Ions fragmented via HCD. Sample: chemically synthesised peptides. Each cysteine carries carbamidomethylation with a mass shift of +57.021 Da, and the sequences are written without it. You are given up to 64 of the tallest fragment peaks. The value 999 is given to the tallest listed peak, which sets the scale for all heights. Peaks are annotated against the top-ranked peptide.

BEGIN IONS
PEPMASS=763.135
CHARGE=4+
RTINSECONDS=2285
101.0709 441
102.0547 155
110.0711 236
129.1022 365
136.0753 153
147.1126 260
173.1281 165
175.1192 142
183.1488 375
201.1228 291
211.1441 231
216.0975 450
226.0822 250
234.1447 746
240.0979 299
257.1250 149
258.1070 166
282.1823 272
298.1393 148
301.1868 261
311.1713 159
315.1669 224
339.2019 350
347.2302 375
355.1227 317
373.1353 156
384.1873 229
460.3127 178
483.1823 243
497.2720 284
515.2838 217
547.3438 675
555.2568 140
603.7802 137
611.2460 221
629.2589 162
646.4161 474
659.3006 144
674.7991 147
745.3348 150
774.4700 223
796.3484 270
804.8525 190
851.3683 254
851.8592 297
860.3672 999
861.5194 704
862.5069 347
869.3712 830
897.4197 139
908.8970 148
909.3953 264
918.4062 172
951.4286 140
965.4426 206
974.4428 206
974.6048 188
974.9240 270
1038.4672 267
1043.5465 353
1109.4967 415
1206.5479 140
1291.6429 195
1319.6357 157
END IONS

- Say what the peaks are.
  147.1126 is y1 +K, 234.1447 is y2 +S, 347.2302 is y3 +I, 460.3127 is y4 +L, 547.3438 is y5 +S, 646.4161 is y6 +V, 774.4700 is y7 +Q, 373.1353 is b3 +ENE, 629.2589 is b5 +QQ, 804.8525 is b14^2+, 869.3712 is b15^2+ +E, 974.4428 is b17^2+ +PL, 1038.4672 is b18^2+ +Q, 129.1022 is y1-H2O, 226.0822 is b2-H2O, 355.1227 is b3-H2O, 483.1823 is b4-H2O, 611.2460 is b5-H2O, 745.3348 is b13-H2O^2+, 796.3484 is b14-NH3^2+, 860.3672 is b15-H2O^2+, 908.8970 is b16-H2O^2+, 909.3953 is b16-NH3^2+, 965.4426 is b17-H2O^2+, 102.0547 is a1, 216.0975 is a2, 173.1281 is IS-CO internal, 183.1488 is PL-CO internal, 201.1228 is IS internal, 211.1441 is PL internal, 240.0979 is EQ-H2O internal, 257.1250 is QQ internal, 258.1070 is EQ internal, 315.1669 is SQV internal, 339.2019 is PLQ internal, 101.0709 is immonium Q, 110.0711 is immonium H

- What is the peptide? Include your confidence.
  ENEQQPDHTNRGTTEPLQISQVSLISK
Confidence in the match: 99%

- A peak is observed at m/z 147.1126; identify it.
  m/z 147.1126 is assigned as y1, that is, the last residue (K), charge 1+.

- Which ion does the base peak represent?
  At m/z 860.3672 the ion is b15-H2O^2+, which denotes the first 15 residues (ENEQQPDHTNRGTTE), charge 2+ after loss of water.

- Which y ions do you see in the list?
  y1, y2, y3, y4, y5, y6 and y7.